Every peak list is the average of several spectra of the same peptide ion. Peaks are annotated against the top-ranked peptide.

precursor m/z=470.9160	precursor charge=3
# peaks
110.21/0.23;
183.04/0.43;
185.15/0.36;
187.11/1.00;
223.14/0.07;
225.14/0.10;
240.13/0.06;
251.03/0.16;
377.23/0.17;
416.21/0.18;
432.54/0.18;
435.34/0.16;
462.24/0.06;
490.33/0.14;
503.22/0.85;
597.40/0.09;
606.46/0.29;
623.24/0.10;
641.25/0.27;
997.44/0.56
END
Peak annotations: 416.21 (y3 +LQR), 503.22 (y4 +S), 997.44 (y8), 606.46 (y10^2 +TI), 623.24 (y5-17), 432.54 (y7-18^2), 490.33 (y8-18^2), 597.40 (y10-18^2), 183.04 (b2-17), 641.25 (b6-17), 377.23 (y6^2 or b7-18^2), 110.21 (immonium H)
Proposed sequence: AQTIDELHSLQR
Assignment confidence: high
Mods: none | Molecular formula: C59H99N19O21 | Share of listed intensity explained: 64% | Backbone bonds with an ion: 4 of 11 | Order taken from the database: A1-Q2, T3-I4, D5-H8, L10-R12

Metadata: Sample origin: Zea mays. Precursors were fragmented using HCD. Fragment masses are of low resolution, good to about 0.5 m/z.